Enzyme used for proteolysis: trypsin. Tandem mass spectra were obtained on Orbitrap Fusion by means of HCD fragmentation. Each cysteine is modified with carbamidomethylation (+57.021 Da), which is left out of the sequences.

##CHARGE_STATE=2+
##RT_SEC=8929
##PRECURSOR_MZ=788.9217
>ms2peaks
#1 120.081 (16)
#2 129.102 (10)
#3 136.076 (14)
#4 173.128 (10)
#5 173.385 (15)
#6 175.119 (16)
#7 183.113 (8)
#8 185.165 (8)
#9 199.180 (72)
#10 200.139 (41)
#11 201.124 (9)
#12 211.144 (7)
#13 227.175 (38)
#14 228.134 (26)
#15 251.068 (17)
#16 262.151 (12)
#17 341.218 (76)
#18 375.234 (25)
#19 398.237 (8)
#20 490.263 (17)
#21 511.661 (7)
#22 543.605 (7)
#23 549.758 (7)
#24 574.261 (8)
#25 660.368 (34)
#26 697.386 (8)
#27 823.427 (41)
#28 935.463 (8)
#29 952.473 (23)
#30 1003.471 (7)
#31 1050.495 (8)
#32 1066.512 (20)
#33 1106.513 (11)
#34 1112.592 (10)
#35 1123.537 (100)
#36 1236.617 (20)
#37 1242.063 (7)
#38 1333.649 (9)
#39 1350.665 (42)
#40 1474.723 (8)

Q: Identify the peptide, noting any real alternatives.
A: LINLGNEYGLDLSR
Assignment confidence: 99%
Next best: n/a

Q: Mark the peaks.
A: 175.119 = y1, 262.151 = y2, 375.234 = y3, 490.263 = y4, 660.368 = y6, 823.427 = y7, 952.473 = y8, 1066.512 = y9, 1123.537 = y10, 1236.617 = y11, 1350.665 = y12, 227.175 = b2, 341.218 = b3, 1106.513 = y10-NH3, 1333.649 = y12-NH3, 199.180 = a2, 173.128 = internal LS-CO, 183.113 = internal LS-H2O, 200.139 = internal IN-CO, 201.124 = internal LS, 228.134 = internal IN, 398.237 = internal INLG, 136.076 = imm Y

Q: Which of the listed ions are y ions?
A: y1, y2, y3, y4, y6, y7, y8, y9, y10, y11 and y12.

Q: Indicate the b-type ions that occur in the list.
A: b2 and b3.

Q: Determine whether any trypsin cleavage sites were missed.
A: No missed cleavages.

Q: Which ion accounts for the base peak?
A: m/z 1123.537 corresponds to y10, i.e. the last 10 residues (GNEYGLDLSR), charge 1+.